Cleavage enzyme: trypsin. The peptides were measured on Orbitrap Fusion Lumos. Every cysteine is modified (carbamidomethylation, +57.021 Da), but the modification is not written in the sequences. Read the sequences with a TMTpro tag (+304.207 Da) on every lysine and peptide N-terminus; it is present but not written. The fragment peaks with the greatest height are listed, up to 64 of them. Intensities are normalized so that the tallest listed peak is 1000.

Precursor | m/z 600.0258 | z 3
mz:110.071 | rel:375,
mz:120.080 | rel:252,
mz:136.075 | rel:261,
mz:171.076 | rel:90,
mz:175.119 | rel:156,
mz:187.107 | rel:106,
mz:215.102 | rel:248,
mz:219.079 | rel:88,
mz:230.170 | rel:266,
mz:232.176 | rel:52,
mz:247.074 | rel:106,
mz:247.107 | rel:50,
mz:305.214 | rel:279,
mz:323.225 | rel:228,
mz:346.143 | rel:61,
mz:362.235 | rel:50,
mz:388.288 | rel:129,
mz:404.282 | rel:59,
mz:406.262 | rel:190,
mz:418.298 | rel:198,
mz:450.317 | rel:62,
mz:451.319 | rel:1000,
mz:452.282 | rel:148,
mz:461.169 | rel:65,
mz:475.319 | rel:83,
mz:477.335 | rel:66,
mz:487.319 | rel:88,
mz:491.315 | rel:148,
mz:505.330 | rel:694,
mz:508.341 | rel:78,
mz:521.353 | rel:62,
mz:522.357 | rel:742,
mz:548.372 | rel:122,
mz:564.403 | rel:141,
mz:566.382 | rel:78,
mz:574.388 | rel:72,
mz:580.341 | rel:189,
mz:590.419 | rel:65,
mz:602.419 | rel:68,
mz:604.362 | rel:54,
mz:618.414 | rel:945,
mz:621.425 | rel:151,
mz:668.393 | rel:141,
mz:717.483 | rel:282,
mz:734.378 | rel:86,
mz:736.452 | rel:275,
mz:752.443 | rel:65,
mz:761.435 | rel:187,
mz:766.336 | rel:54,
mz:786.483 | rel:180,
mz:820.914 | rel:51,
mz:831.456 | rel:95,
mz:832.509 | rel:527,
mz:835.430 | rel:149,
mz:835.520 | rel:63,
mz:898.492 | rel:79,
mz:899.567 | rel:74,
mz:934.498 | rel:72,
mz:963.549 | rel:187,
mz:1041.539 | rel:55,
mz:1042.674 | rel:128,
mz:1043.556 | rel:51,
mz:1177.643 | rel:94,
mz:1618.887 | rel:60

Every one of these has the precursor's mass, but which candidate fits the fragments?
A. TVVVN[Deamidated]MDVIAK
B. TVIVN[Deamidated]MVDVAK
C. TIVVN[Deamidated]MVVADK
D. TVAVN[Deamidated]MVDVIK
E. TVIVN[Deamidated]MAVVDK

B
b and y ions matched to peaks: 4 for A, 12 for B, 8 for C, 4 for D and 8 for E.

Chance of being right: 99%
Labelled peaks: 451.32 -> y1; 522.36 -> y2; 621.43 -> y3; 736.45 -> y4; 835.52 -> y5; 406.26 -> b1; 505.33 -> b2; 618.41 -> b3; 717.48 -> b4; 832.51 -> b5; 963.55 -> b6; 1177.64 -> b8; 487.32 -> b2-H2O; 477.34 -> a2; 590.42 -> a3; 187.11 -> int. VN[Deamidated]-CO; 215.10 -> int. VN[Deamidated]; 219.08 -> int. N[Deamidated]M-CO; 247.07 -> int. N[Deamidated]M; 346.14 -> int. VN[Deamidated]M; 461.17 -> int. N[Deamidated]MVD; 305.21 -> whole tag